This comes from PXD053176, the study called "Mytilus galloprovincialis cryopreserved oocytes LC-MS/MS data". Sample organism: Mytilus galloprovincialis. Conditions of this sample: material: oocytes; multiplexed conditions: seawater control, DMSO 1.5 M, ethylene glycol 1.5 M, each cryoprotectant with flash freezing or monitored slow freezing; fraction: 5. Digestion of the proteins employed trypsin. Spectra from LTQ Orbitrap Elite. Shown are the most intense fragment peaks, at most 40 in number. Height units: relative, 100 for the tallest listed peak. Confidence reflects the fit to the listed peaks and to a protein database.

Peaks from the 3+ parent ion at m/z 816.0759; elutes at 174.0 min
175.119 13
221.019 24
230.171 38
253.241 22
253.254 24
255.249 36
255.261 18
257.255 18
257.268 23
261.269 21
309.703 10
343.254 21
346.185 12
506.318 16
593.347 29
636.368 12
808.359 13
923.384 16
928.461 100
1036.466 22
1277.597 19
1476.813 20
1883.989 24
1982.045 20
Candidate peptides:
- (tmt)-LYSYGDIQGALLDMSAENTR	90%
Modified residues: a TMT 6/10/11-plex tag on the N-terminus
Monoisotopic mass: 2445.2049 Da
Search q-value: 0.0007
Neutral mass: 2445.206 Da
Ion assignments:
m/z 175.119: y1+
m/z 808.359: y7+
m/z 923.384: y8+
m/z 1036.466: y9+
m/z 1277.597: y12+
m/z 343.254: b1+
m/z 506.318: b2+
m/z 593.347: b3+
m/z 928.461: b6+
m/z 230.171: intact tag